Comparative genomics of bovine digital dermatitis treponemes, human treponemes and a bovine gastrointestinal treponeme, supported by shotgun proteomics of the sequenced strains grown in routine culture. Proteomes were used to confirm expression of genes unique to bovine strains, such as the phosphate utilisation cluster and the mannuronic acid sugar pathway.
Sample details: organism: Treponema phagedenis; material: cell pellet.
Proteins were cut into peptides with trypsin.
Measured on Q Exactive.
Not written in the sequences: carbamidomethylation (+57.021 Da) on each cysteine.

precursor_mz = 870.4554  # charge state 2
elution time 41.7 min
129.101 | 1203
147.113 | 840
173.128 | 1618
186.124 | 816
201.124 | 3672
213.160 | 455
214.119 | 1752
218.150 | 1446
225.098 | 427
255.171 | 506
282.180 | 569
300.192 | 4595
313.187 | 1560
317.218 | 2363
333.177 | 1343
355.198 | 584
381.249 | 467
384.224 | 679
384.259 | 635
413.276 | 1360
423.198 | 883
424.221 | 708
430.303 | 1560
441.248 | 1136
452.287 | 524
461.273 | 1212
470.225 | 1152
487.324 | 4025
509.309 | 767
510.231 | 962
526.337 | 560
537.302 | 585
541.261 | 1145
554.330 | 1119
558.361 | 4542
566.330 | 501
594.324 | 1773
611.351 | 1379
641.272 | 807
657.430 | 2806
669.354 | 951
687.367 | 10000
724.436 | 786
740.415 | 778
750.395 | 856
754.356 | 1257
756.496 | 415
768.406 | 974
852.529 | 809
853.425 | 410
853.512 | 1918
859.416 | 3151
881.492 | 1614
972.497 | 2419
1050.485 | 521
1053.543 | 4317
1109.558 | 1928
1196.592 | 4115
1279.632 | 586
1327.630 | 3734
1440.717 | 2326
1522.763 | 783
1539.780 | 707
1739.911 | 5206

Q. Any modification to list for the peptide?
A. No, none.

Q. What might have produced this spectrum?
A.
#1 SLVLMSHLGDPEKDAK | almost certain, 99%

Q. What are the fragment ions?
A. y1-H2O = 129.101, y1 = 147.113, a2 = 173.128, b2 = 201.124, int(LV) = 213.160, y2 = 218.150, int(SH) = 225.098, b3-H2O = 282.180, b3 = 300.192, y3 = 333.177, int(PEK) = 355.198, b4 = 413.276, int(HLGD) = 423.198, b8^2 = 441.248, y4 = 461.273, int(DPEK) = 470.225, int(PEKDA) = 541.261, y6-H2O = 669.354, y6 = 687.367, a7 = 740.415, b7-H2O = 750.395, b7 = 768.406, y8 = 859.416, b8 = 881.492, y9 = 972.497, b10 = 1053.543, y10 = 1109.558, y11 = 1196.592, b12 = 1279.632, y12 = 1327.630, y13 = 1440.717, b14 = 1522.763, y14 = 1539.780, precursor = 1739.911

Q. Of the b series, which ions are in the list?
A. b2, b3, b4, b7, b8, b10, b12 and b14.